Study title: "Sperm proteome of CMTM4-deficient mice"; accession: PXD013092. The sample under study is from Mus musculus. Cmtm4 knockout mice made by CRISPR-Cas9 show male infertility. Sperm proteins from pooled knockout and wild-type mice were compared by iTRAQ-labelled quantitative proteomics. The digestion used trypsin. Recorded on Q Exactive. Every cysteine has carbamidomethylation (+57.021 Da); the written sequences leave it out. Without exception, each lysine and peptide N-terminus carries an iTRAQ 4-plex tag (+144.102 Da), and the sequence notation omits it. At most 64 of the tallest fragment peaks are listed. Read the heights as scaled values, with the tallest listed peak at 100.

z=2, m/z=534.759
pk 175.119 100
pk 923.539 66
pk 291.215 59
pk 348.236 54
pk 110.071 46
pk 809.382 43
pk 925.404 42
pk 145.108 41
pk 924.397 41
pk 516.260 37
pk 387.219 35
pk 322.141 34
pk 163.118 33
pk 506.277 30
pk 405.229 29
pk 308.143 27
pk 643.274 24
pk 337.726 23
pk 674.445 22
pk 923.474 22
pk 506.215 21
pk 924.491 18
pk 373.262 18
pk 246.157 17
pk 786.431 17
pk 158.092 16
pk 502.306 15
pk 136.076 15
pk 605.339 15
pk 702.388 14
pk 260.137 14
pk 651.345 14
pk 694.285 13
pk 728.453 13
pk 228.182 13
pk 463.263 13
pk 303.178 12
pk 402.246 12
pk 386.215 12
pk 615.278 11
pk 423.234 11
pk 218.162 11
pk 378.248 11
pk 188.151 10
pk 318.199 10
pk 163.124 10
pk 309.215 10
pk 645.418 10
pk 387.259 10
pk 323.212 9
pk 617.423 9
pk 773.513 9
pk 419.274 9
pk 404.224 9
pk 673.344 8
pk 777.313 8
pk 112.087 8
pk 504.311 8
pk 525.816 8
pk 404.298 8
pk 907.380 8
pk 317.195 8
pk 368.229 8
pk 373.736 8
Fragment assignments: 112.087 (immonium R-NH3), 145.108 (intact tag), 158.092 (y1-NH3+), 175.119 (y1+), 260.137 (b1+), 387.219 (y3-H2O+), 405.229 (y3+), 516.260 (y4-H2O+), 777.313 (b6-H2O+), 809.382 (y7+)
Interpretation: DSSTEMVR
P(correct): 80%
Also possible: other (20%)
Precursor neutral mass: 1067.503 Da